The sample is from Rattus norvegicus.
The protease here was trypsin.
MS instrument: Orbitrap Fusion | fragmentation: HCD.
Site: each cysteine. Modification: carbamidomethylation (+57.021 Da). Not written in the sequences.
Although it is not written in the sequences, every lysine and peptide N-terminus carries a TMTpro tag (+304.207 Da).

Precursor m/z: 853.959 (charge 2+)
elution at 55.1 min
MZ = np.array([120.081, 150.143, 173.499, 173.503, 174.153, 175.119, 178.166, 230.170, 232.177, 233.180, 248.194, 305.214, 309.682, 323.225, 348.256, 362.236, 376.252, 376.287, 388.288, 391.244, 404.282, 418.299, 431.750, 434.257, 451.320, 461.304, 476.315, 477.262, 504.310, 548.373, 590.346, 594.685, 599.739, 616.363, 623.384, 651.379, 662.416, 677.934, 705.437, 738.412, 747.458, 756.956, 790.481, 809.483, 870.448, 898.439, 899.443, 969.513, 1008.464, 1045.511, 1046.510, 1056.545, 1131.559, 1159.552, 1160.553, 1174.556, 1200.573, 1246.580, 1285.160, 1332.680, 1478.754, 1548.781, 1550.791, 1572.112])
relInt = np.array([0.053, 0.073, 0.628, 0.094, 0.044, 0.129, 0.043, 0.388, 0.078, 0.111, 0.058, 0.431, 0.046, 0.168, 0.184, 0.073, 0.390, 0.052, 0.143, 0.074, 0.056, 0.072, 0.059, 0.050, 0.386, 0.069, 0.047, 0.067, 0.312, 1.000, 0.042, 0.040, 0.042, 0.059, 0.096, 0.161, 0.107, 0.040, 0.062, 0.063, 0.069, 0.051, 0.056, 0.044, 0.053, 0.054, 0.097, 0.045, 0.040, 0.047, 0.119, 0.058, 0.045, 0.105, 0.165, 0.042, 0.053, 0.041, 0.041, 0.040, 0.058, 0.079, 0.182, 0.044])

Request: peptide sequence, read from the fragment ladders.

For the precursor at m/z 853.959 in charge state 2+, the neutral mass is 1705.903 Da.

Series: y; read from: C-terminus; start: water plus a proton (19.018):
y1 451.320: +432.302 = K(+304.21)
y2 548.373: +97.053 = P
y3 662.416: +114.043 = N
y4 809.483: +147.067 = F
y5 969.513: +160.030 = C(+57.02)
y6 1056.545: +87.032 = S
Remaining mass between the last y ion and MH+: 650.37 = a stretch that the mass alone does not identify

b ions in order from the N-terminus, measured from a proton (1.007):
b1 376.252: +375.245 = A with the terminal +304.21
b2 504.310: +128.058 = Q
b3 651.379: +147.069 = F
b4 738.412: +87.033 = S
b5 898.439: +160.027 = C(+57.02)
b6 1045.511: +147.072 = F
b7 1159.552: +114.041 = N
From the final b ion to the whole peptide (MH+ minus water): 529.35 = possibly K(+304.21) + P

The assignment is AQFSCFNPK, and calculation gives its mass as 1705.911 Da.

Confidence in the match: 0.99
Peak identities: [(120.081, "imm. F"), (305.214, "intact tag"), (348.256, "a1"), (376.252, "b1"), (451.320, "y1"), (476.315, "a2"), (504.310, "b2"), (548.373, "y2"), (623.384, "a3"), (651.379, "b3"), (662.416, "y3"), (738.412, "b4"), (809.483, "y4"), (870.448, "a5"), (898.439, "b5"), (969.513, "y5"), (1045.511, "b6"), (1056.545, "y6"), (1131.559, "a7"), (1159.552, "b7")]